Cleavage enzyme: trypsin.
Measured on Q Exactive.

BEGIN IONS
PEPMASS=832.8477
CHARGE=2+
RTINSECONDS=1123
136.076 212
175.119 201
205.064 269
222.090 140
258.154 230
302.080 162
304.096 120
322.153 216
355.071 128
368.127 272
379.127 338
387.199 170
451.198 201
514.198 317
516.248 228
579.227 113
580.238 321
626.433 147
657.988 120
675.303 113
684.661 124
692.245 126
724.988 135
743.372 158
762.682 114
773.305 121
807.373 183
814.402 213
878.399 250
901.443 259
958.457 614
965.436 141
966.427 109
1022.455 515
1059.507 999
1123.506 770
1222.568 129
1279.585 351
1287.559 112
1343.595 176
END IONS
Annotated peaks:
  175.119 y1+
  322.153 y2+
  451.198 y3+
  580.238 y4+
  807.373 y6+
  878.399 y7+
  965.436 y8+
  1022.455 y9+
  1123.506 y10+
  1343.595 y12+
  379.127 b4+
  258.154 y2-CH4SO+
  387.199 y3-CH4SO+
  675.303 y5-H2O+
  743.372 y6-CH4SO+
  814.402 y7-CH4SO+
  901.443 y8-CH4SO+
  958.457 y9-CH4SO+
  1059.507 y10-CH4SO+
  1222.568 y11-CH4SO+
  1279.585 y12-CH4SO+
  304.096 b3-H2O+
  368.127 M(ox)GY internal
  136.076 imm(Y)
Sequence: SSM(ox)GYTGSANIEEM(ox)R 0.99
PTMs: oxidation on M3 and oxidation on M14 | Formula: C65H105N19O28S2 | Backbone bonds with an ion: 11 of 14 | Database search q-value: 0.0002